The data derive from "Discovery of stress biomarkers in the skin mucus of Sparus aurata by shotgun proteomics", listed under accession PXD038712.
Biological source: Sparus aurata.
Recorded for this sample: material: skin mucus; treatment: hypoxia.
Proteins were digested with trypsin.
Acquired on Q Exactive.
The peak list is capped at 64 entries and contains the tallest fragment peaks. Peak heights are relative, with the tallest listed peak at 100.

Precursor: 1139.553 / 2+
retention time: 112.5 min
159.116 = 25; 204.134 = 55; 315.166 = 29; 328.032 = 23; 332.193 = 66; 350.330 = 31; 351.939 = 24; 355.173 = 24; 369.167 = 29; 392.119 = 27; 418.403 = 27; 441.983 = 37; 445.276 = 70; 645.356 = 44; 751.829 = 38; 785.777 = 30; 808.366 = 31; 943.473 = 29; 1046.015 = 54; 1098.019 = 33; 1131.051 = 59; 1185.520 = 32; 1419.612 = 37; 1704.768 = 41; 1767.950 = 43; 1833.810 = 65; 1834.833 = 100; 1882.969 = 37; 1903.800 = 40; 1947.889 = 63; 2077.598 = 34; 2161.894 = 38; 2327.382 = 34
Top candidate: TSPSSRDYSGFYATIAELQGK, strong
PTMs: none
Calculated monoisotopic mass: 2277.0913 Da
Cleavages seen: 7 of 20
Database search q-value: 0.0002
Protein: Keratin, type I cytoskeletal 13-like (LOC115575999, A0A671WEC4)
Location: 139-159
Organism: Sparus aurata
Measured neutral mass: 2277.091 Da
Stretches of unproven order: T1-F11, Y12-A13, T14-I15, G20-K21
Explained peaks:
- y2, 204.134
- y3-NH3, 315.166
- y3, 332.193
- y4, 445.276
- y6, 645.356
- b14-H2O++, 751.829
- b15-H2O++, 808.366
- precursor-NH3++, 1131.051
- b11, 1185.520
- b13, 1419.612
- b16, 1704.768
- b17, 1833.810